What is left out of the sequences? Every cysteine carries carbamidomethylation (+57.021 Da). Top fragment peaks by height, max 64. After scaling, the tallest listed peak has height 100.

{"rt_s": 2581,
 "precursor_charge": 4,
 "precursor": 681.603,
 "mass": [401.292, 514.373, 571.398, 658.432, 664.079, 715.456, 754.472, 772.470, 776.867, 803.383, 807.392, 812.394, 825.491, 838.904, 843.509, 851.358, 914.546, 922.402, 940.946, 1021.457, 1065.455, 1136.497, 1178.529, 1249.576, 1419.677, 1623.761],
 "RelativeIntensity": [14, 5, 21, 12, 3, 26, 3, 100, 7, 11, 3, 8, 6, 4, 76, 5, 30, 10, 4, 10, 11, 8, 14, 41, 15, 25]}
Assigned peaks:
401.292: y3
514.373: y4
571.398: y5
658.432: y6
715.456: y7
772.470: y8
843.509: y9
914.546: y10
776.867: b14²⁺
1623.761: b15
812.394: b15²⁺
940.946: b17²⁺
754.472: y8-H2O
825.491: y9-H2O
803.383: b15-H2O²⁺
Interpretation: GFGILDVGYRSEEEAWAAGGSGILLR (90%)
Theoretical neutral mass: 2722.3715 Da
Explained intensity: 74%
Bond coverage: 10 of 25
Neutral mass: 2722.383 Da
Order not fixed by the main ion series: G1-E14, L24-R26

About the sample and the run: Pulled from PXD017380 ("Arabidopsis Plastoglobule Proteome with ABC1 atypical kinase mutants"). The specimen is from Arabidopsis thaliana. Cleaved with trypsin. Acquisition instrument: Q Exactive.